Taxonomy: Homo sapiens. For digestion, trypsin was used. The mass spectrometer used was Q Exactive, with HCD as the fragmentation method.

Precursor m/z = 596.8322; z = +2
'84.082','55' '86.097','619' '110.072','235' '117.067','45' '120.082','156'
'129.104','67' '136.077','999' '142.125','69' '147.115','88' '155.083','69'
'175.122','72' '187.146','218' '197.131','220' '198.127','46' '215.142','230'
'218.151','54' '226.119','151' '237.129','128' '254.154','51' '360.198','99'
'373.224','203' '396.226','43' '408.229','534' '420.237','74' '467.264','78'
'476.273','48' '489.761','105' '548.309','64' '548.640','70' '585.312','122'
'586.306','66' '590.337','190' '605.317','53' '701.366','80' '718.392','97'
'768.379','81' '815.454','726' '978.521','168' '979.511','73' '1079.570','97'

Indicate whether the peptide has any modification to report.
No modifications to list.

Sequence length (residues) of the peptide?
Residue count: 11.

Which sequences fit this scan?
  ITYPQGLAMAK: 0.99

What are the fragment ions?
  136.077 imm(Y)
  815.454 y8
  86.097 imm(L/I)
  408.229 y8(2+)
  215.142 b2
  197.131 b2-H2O
  187.146 a2
  590.337 y6
  978.521 y9
  226.119 int(PQ)
  585.312 b5-H2O
  489.761 y9(2+)
  360.198 b3-H2O
  718.392 y7
  1079.570 y10
  147.115 y1
  701.366 y7-NH3
  467.264 int(PQGLA)
  420.237 y4
  129.104 y1-H2O
  84.082 imm(K-NH3)
  218.151 y2
  198.127 int(PQ-CO)
  396.226 int(PQGL)

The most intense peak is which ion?
The signal at m/z 136.077 is annotated imm(Y): the immonium ion of tyrosine.

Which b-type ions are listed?
b2.